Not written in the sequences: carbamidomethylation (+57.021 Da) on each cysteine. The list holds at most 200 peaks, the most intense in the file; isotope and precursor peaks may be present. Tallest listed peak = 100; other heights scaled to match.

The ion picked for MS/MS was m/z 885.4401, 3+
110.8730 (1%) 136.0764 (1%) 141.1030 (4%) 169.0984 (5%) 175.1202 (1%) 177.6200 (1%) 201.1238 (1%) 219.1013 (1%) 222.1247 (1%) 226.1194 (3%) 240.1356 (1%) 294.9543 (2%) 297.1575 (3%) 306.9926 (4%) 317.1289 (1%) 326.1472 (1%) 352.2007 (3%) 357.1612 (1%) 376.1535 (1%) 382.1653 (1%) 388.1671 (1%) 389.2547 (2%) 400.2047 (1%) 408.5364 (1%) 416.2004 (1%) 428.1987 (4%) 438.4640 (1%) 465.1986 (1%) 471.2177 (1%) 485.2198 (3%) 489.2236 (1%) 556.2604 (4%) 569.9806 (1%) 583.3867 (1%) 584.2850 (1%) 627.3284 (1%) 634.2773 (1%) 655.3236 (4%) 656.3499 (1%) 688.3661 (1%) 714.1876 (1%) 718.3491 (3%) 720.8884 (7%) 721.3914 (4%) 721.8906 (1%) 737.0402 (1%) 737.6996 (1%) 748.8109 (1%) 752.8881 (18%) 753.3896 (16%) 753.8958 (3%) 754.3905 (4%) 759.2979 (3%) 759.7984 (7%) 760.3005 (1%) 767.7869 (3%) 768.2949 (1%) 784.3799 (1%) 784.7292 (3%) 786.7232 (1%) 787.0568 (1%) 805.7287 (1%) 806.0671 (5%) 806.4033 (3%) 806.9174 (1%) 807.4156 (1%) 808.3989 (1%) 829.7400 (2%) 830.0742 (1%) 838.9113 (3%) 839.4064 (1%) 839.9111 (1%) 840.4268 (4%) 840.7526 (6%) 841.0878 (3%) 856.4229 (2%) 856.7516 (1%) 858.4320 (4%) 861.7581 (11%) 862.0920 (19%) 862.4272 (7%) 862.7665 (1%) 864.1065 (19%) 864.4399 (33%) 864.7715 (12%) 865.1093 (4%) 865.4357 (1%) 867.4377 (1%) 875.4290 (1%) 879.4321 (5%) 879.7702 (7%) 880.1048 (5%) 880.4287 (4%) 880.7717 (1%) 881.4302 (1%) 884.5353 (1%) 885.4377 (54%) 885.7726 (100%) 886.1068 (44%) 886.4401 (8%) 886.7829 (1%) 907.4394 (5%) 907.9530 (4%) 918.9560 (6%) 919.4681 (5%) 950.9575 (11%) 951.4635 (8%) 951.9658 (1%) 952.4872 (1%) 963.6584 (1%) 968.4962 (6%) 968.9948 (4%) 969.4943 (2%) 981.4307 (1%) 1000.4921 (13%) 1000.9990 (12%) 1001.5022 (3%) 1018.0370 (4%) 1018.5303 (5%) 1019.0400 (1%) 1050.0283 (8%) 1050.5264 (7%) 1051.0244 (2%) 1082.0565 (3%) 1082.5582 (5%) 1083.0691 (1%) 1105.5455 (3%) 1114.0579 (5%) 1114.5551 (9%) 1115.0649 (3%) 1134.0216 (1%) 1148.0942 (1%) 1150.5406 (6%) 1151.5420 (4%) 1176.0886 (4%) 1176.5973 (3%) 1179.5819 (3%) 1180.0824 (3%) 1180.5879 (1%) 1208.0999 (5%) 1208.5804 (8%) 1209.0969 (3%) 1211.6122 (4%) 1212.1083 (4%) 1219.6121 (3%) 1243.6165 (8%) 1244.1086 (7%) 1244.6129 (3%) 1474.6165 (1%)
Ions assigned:
141.10: a2
169.10: b2
175.12: y1
222.12: b3-H2O
226.12: internal PAG
240.14: b3
297.16: b4
317.13: internal GMQ
357.16: internal PAGM
388.17: internal AGMQ
389.25: y3
400.20: a5
416.20: internal GMQV
428.20: b5
485.22: internal PAGMQ
556.26: b6
627.33: a7
655.32: b7
688.37: y11++
718.35: b14++
720.89: y12-CH4SO++
721.39: y12-CH4SO++ 13C
721.89: y12-CH4SO++ 13C2
752.89: y12++
753.39: y12++ 13C
753.90: y12++ 13C2
754.39: y12++ 13C3
805.73: y21+++
806.92: y14-CH4SO++
807.42: y14-CH4SO++ 13C
838.91: y14++
839.41: y14++ 13C
839.91: y14++ 13C2
861.76: y23+++
862.09: y23+++ 13C
862.43: y23+++ 13C2
862.77: y23+++ 13C3
864.11: precursor-CH4SO+++
864.44: precursor-CH4SO+++ 13C
864.77: precursor-CH4SO+++ 13C2
865.11: precursor-CH4SO+++ 13C3
879.43: precursor-H2O+++
879.77: precursor-H2O+++ 13C
880.10: precursor-H2O+++ 13C2
885.44: precursor+++
885.77: precursor+++ 13C
886.11: precursor+++ 13C2
886.44: precursor+++ 13C3
907.44: y15++
918.96: y16-CH4SO++
950.96: y16++
951.46: y16++ 13C
951.97: y16++ 13C2
968.50: y17-CH4SO++
968.99: y17-CH4SO++ 13C
969.49: y17-CH4SO++ 13C2
1000.49: y17++
1001.00: y17++ 13C
1001.50: y17++ 13C2
1050.03: y18++
1050.53: y18++ 13C
1051.02: y18++ 13C2
1082.06: y19-CH4SO++
1082.56: y19-CH4SO++ 13C
1083.07: y19-CH4SO++ 13C2
1105.55: y9-NH3
1114.06: y19++
1114.56: y19++ 13C
1115.06: y19++ 13C2
1150.54: b12
1151.54: b12 13C
1176.09: y21-CH4SO++
1176.60: y21-CH4SO++ 13C
1179.58: y20++
1180.08: y20++ 13C
1180.59: y20++ 13C2
1208.10: y21++
1211.61: y22-CH4SO++
1212.11: y22-CH4SO++ 13C
1219.61: y10
1243.62: y22++
1244.11: y22++ 13C
1244.61: y22++ 13C2
Top candidate: APAGMQVVSHGDERPAWLM(+15.99)SETLR 0.99
Mods: oxidation on M19
Calculated monoisotopic mass: 2653.2741 Da
Species: Homo sapiens
Neutral mass: 2653.298 Da
Residues whose order the peaks leave open: G11-D12, P15-E21, T22-L23

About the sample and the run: The sample under study is from Homo sapiens. The peptides result from digestion with trypsin. The spectra were recorded with HCD fragmentation.